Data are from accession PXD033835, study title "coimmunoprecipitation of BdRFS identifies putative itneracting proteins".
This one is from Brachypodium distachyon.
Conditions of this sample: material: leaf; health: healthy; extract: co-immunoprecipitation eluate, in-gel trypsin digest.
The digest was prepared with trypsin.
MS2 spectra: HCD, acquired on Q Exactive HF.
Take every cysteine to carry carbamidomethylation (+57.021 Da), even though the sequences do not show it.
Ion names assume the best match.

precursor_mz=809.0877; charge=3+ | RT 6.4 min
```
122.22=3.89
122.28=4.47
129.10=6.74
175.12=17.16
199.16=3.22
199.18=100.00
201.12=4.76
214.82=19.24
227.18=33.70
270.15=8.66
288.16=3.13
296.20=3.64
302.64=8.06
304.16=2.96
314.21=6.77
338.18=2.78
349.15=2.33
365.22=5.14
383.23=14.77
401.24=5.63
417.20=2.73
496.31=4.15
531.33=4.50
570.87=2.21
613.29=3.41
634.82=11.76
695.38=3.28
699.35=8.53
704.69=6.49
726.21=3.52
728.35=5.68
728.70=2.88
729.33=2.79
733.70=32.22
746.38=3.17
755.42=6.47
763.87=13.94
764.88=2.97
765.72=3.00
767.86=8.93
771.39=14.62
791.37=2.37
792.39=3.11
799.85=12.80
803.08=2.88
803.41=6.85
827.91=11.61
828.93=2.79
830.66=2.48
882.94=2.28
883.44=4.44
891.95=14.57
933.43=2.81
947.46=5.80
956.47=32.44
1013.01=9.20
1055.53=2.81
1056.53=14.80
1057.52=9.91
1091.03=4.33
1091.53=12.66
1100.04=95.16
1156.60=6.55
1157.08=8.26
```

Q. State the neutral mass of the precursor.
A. In daltons, 2424.241, from (m/z − 1.00728) × 3.

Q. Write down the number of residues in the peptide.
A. Residues: 22.

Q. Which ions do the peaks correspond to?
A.
175.12: y1
199.18: a2
201.12: int IS
227.18: b2
270.15: int ISS-H2O
288.16: int ISS
296.20: b3-H2O
314.21: b3
383.23: b4-H2O
401.24: b4
417.20: int SSIE
496.31: b5-H2O
531.33: y5
634.82: y12(2+)
699.35: y13(2+)
704.69: y19(3+)
733.70: y20(3+)
755.42: y7
763.87: y14(2+)
771.39: b14(2+)
803.08: p-H2O(3+)
803.41: p-NH3(3+)
827.91: y15(2+)
882.94: y16-H2O(2+)
883.44: y16-NH3(2+)
891.95: y16(2+)
947.46: y17-H2O(2+)
956.47: y17(2+)
1013.01: y18(2+)
1055.53: y10
1056.53: y19(2+)
1091.03: y20-H2O(2+)
1091.53: y20-NH3(2+)
1100.04: y20(2+)

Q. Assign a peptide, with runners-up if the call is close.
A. IISSIEQKEEGRGNESHAATIR
Probability correct: 99%